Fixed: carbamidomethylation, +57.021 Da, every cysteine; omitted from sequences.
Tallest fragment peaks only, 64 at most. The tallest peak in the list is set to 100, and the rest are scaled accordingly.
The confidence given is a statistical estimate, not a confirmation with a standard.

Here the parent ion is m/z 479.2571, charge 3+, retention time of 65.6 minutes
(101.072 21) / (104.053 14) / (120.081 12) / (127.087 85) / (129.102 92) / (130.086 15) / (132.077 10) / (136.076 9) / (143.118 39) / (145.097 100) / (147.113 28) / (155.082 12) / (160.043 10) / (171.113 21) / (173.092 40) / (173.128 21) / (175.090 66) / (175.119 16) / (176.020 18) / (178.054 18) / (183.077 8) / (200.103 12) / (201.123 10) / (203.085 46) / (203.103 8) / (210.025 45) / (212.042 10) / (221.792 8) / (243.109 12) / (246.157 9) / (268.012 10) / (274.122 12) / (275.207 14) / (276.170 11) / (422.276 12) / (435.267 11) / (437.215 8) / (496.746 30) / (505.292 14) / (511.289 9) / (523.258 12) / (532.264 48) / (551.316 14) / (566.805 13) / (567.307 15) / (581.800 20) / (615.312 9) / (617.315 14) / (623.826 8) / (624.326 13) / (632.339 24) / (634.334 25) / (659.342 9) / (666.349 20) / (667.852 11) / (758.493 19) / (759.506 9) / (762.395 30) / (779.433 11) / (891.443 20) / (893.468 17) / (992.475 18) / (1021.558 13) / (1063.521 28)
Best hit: TANQKNLDEFKK - confident
Elemental formula: C62H102N18O21
Intensity explained: 40%
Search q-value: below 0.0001
Order not fixed by the main ion series: N3-Q4
Fragment assignments: {"imm Q": 101.072, "imm F": 120.081, "y(1)-H2O": 129.102, "y(1)-NH3": 130.086, "a(2)": 145.097, "y(1)": 147.113, "b(2)-H2O": 155.082, "b(2)": 173.092, "y(2)": 275.207, "y(3)": 422.276, "y(8)^2": 511.289, "y(4)": 551.316, "y(9)-NH3^2": 566.805, "y(9)-NH3^2 M+1": 567.307, "y(10)-NH3^2": 623.826, "y(10)^2": 632.339, "y(11)-NH3^2": 659.342, "y(5)": 666.349, "y(11)^2": 667.852, "y(6)-NH3": 762.395, "y(6)": 779.433, "y(7)": 893.468, "y(8)": 1021.558}
Probable co-eluting peptide: AMAVATEQEMKAR [z=3] - y(1) 175.119, b(2) 203.085, y(2) 246.157, b(3) 274.122, y(4) 505.292, y(5) 634.334, y(9) 1063.521

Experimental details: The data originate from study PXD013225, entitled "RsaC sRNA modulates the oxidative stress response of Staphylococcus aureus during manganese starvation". organism=Staphylococcus aureus. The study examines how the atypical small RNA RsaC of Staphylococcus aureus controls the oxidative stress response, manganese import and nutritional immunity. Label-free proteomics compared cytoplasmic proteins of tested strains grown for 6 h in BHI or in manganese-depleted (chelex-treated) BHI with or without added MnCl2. The sample: material: cytoplasmic proteins; method: label-free nanoLC-MS/MS. The digesting enzyme was trypsin.